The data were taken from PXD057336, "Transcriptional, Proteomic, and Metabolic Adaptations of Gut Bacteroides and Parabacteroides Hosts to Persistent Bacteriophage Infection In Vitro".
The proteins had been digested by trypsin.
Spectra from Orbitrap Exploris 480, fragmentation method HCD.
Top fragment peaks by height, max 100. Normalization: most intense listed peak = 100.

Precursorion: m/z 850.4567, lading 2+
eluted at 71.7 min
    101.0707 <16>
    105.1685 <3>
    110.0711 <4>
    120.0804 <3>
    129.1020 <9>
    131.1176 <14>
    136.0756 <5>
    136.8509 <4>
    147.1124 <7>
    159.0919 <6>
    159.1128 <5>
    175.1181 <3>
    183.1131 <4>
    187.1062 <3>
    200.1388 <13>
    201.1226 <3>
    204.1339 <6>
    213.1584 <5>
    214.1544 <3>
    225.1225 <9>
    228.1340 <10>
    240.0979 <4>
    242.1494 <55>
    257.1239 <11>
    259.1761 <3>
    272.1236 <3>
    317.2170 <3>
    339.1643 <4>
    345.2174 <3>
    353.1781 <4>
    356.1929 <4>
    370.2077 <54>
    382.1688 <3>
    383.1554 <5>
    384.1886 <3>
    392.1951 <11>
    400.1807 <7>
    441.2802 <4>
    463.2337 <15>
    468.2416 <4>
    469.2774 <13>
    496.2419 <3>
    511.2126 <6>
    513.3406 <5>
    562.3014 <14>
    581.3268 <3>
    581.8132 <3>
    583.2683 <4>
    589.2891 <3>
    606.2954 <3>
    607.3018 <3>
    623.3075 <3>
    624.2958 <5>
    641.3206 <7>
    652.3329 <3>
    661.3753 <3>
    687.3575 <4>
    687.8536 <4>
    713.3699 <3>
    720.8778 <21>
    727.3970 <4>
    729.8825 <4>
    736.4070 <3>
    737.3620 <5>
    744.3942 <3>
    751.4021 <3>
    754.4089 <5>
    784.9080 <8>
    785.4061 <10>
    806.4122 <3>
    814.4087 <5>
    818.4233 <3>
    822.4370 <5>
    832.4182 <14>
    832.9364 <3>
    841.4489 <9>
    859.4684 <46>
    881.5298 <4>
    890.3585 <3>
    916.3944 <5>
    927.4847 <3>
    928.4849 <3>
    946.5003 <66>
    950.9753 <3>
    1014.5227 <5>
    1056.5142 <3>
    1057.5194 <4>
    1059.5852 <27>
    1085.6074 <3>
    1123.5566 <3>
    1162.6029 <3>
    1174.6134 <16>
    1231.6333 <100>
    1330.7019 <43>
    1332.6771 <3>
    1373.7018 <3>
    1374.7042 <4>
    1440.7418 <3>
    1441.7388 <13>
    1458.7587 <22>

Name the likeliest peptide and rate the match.
IQQVGDISPTVVAGGMK
Estimated confidence: confident
Next best: none found

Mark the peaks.
101.07 imm(Q), 129.10 y1-H2O, 147.11 y1, 183.11 IS-H2O internal, 200.14 QV-CO internal, 201.12 IS internal, 214.15 a2, 225.12 b2-NH3, 228.13 QV internal, 242.15 b2, 257.12 QQ internal, 272.12 VGD internal, 353.18 b3-NH3, 356.19 QQV internal, 370.21 b3, 392.20 y4, 400.18 QVGD internal, 441.28 a4, 463.23 y5, 469.28 b4, 562.30 y6, 623.31 b6-H2O, 624.30 b6-NH3, 641.32 b6, 661.38 y7, 720.88 y15-H2O^2, 729.88 y15^2, 754.41 b7, 784.91 y16-H2O^2, 785.41 y16-NH3^2, 859.47 y9, 928.48 y10-H2O, 946.50 y10, 1059.59 y11, 1174.61 y12, 1231.63 y13, 1330.70 y14, 1440.74 y15-H2O, 1441.74 y15-NH3, 1458.76 y15

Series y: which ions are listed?
y1, y4, y5, y6, y7, y9, y10, y11, y12, y13, y14 and y15.